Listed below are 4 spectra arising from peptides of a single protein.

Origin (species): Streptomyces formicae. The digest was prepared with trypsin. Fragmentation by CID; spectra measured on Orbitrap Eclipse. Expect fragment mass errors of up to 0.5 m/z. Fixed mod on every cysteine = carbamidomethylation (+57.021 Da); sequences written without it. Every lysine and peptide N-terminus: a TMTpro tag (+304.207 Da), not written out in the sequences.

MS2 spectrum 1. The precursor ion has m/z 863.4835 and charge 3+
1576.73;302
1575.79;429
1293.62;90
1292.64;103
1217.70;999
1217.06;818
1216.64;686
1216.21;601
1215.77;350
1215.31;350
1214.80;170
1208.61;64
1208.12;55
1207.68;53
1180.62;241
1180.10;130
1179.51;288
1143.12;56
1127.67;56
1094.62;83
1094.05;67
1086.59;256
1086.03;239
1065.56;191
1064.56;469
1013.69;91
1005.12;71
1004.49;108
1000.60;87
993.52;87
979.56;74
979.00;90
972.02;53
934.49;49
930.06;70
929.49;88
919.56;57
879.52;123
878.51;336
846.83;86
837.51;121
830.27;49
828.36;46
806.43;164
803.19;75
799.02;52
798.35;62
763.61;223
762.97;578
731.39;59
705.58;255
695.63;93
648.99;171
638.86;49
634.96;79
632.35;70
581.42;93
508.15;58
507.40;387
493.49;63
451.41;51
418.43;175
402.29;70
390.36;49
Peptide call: IYKPWLDADFVTELGGR (99%)
Fragment ions: y4 402.29, y6 632.35, y7 731.39, y8 878.51, y9 993.52, y10 1064.56, y12 1292.64, y14 1575.79, y15++ 1004.49, y16++ 1086.03, b1 418.43, b2 581.42, b3 1013.69, b3++ 507.40, b5++ 648.99, b6++ 705.58, b7++ 762.97, b10++ 929.49, b11++ 979.00, b13++ 1094.05, b16++ 1207.68, a1 390.36, y11 or b15++ 1179.51, y8 13C 879.52, y10 13C 1065.56, y12 13C 1293.62, y14 13C 1576.73

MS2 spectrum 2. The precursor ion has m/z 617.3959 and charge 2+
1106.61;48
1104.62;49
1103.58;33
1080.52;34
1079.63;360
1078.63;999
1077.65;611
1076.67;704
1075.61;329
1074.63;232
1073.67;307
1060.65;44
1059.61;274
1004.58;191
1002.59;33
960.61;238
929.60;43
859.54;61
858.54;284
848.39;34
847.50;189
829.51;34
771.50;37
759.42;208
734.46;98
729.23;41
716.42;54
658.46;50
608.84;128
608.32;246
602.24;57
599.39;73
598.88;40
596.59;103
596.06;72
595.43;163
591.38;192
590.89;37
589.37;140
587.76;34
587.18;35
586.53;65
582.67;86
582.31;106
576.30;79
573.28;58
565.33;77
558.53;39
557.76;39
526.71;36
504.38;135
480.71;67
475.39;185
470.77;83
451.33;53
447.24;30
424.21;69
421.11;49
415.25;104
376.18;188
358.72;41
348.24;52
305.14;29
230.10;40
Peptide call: AVTGTLLVR (99%)
Fragment ions: y6 658.46, y7 759.42, y8 858.54, b1 376.18, b2 475.39, b3 576.30, b5 734.46, b6 847.50, b7 960.61, b8 1059.61, b5-H2O 716.42, b6-H2O 829.51, a1 348.24, a2 447.24, prec-H2O++ 608.32, b6 13C 848.39, y8 13C 859.54, b8 13C 1060.65

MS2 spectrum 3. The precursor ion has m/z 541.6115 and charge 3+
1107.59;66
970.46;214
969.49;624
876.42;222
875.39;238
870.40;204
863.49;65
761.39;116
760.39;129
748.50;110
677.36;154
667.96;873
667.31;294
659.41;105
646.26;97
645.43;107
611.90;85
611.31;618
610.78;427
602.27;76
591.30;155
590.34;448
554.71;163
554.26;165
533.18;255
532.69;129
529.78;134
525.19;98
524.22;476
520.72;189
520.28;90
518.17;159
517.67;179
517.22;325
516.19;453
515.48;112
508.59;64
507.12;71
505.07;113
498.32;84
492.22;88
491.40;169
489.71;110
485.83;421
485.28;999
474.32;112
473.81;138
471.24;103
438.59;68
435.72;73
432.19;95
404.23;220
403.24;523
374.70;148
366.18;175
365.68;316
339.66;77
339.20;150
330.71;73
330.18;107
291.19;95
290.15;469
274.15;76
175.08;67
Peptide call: GEVSADDELLDR (99%)
Fragment ions: y1 175.08, y2 290.15, y3 403.24, y4 516.19, y5 645.43, y6 760.39, y7 875.39, y7++ 438.59, y8++ 473.81, y9++ 517.67, b2 491.40, b3 590.34, b4 677.36, b5 748.50, b6 863.49, b6++ 432.19, b7++ 489.71, b8 1107.59, b8++ 554.26, b9++ 610.78, b10++ 667.31, y4-H2O 498.32, b4-H2O 659.41, b3 13C 591.30

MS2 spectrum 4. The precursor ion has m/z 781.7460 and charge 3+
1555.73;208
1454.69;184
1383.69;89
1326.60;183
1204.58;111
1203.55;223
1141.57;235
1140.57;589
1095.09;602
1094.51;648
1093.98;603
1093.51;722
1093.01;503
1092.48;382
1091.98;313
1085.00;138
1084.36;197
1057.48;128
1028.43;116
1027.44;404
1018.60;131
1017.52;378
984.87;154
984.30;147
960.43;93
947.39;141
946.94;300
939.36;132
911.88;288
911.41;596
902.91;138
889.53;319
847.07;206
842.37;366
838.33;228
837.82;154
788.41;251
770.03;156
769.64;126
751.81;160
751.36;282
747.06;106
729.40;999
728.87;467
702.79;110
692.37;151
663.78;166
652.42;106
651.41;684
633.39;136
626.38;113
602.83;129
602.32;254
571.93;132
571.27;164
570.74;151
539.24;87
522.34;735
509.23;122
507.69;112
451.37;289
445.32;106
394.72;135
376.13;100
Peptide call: AYSTDANIWGATHEAK (99%)
Fragment ions: y1 451.37, y2 522.34, y3 651.41, y4 788.41, y4++ 394.72, y5 889.53, y5++ 445.32, y6 960.43, y7 1017.52, y7++ 509.23, y8 1203.55, y11++ 751.36, y15++ 984.87, b1 376.13, b2 539.24, b3 626.38, b5 842.37, b7 1027.44, b8 1140.57, b8++ 571.27, b9 1326.60, b9++ 663.78, b10 1383.69, b10++ 692.37, b11 1454.69, b12 1555.73, b13++ 847.07, b14++ 911.41, b15++ 946.94, y3-H2O 633.39, y8++ or y14+++ 602.32, y3 13C 652.42, y7 13C 1018.60, b7 13C 1028.43, b8 13C 1141.57, y8 13C 1204.58

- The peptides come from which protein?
  Argininosuccinate synthase (argG, A0A291QN92).

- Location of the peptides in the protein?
  AVTGTLLVR (108-116), IYKPWLDADFVTELGGR (153-169), AYSTDANIWGATHEAK (190-205), GEVSADDELLDR (463-474).

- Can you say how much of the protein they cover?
  They cover 54 of 482 residues (11%).